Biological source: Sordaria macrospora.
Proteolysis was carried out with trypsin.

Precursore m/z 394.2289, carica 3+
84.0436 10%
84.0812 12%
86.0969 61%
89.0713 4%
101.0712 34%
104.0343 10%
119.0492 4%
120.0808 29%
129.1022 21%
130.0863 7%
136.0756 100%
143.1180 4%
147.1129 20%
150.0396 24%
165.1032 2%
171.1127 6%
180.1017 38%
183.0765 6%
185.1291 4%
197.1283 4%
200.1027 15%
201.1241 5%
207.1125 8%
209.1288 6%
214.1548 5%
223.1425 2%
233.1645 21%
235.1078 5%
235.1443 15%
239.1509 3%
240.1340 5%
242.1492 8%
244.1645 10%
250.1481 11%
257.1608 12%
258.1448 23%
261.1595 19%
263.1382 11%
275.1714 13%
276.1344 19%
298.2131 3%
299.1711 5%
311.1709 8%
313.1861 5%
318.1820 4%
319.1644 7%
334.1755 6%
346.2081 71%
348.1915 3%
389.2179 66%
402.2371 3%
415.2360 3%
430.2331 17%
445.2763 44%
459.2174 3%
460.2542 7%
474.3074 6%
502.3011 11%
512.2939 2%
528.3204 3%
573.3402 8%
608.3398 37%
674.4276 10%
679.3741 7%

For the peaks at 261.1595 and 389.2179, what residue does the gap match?
The spacing comes out at 128.0584. That corresponds to glutamine (Q), residue mass 128.0586.

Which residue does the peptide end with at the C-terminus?
Lysine, K.

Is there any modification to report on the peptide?
No, none.

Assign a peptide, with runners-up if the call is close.
LFQLAYVAQK, probability 0.99

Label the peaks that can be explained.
{"immonium Y": 136.0756, "y(3)+": 346.2081, "b(3)+": 389.2179, "immonium L/I": 86.0969, "y(4)+": 445.2763, "y(5)+": 608.3398, "immonium Q": 101.0712, "immonium F": 120.0808, "y(2)-NH3+": 258.1448, "a(2)+": 233.1645, "y(1)-H2O+": 129.1022, "y(1)+": 147.1129, "internal FQ": 276.1344, "b(2)+": 261.1595, "internal AQ": 200.1027, "internal YV-CO": 235.1443, "y(2)+": 275.1714, "immonium K-NH3": 84.0812, "y(2)-H2O+": 257.1608, "b(4)+": 502.3011, "internal YV": 263.1382, "immonium Q-NH3": 84.0436, "b(5)+": 573.3402, "internal AY-CO": 207.1125, "internal QL": 242.1492, "internal FQLA": 460.2542, "y(1)-NH3+": 130.0863, "y(6)+": 679.3741, "a(4)+": 474.3074, "internal VA": 171.1127, "internal AYV": 334.1755, "internal QL-CO": 214.1548, "internal QLA": 313.1861, "internal VAQ": 299.1711, "internal AY": 235.1078, "internal LA": 185.1291, "internal VA-CO": 143.1180, "internal LAY": 348.1915, "y(4)++": 223.1425}

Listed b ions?
b2, b3, b4 and b5.